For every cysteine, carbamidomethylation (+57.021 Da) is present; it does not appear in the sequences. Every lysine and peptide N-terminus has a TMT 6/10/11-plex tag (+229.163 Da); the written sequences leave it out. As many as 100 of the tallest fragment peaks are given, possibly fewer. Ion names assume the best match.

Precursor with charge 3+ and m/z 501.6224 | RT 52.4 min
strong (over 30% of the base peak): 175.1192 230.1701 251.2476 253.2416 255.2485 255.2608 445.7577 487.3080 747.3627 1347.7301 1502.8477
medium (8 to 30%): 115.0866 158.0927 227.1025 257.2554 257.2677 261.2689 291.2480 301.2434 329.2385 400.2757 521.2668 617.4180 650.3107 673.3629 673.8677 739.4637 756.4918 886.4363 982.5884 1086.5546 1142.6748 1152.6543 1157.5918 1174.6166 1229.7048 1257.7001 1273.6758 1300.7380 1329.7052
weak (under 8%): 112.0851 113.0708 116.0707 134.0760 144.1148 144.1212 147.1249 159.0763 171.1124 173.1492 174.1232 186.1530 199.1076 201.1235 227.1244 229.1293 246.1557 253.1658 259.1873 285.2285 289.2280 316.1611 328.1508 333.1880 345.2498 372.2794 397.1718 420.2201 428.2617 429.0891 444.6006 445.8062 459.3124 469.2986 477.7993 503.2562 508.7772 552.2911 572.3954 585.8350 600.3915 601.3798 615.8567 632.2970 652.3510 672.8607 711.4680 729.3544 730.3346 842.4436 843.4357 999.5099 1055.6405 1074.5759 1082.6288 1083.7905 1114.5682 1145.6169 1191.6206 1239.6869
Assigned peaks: [(175.12, "y1 +R"), (246.16, "y2 +A"), (333.19, "y3 +S"), (420.22, "y4 +S"), (521.27, "y5 +T"), (650.31, "y6 +E"), (747.36, "y7 +P"), (508.78, "y9++ +IR"), (552.29, "y10++ +S"), (1174.62, "y11 +A"), (329.24, "b1 +V"), (400.28, "b2 +A"), (487.31, "b3 +S"), (600.39, "b4 +I"), (756.49, "b5 +R"), (982.59, "b7 +PE"), (585.84, "b9++ +TS"), (1257.70, "b10 +S"), (158.09, "y1-NH3"), (229.13, "y2-NH3"), (316.16, "y3-NH3"), (503.26, "y5-H2O"), (632.30, "y6-H2O"), (729.35, "y7-H2O"), (730.33, "y7-NH3"), (886.44, "y8-NH3"), (1086.55, "y10-NH3"), (1157.59, "y11-NH3"), (469.30, "b3-H2O"), (739.46, "b5-NH3"), (1152.65, "b9-H2O"), (1239.69, "b10-H2O"), (301.24, "a1"), (372.28, "a2"), (459.31, "a3"), (572.40, "a4"), (1229.70, "a10"), (1502.85, "precursor"), (328.15, "int. PET"), (428.26, "int. ASIR"), (230.17, "tag ion")]
Best candidate: VASIRPETSSAR (99%)
Calculated mass: 1501.8415 Da; Intensity explained: 51%; Bond coverage: 11 of 11; Neutral mass: 1501.845 Da; Residues the ladder does not order: none

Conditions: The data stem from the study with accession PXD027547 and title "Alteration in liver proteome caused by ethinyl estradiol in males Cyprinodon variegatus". Organism: Cyprinodon variegatus. The enzyme used for digestion was trypsin. Which instrument? LTQ Orbitrap Elite.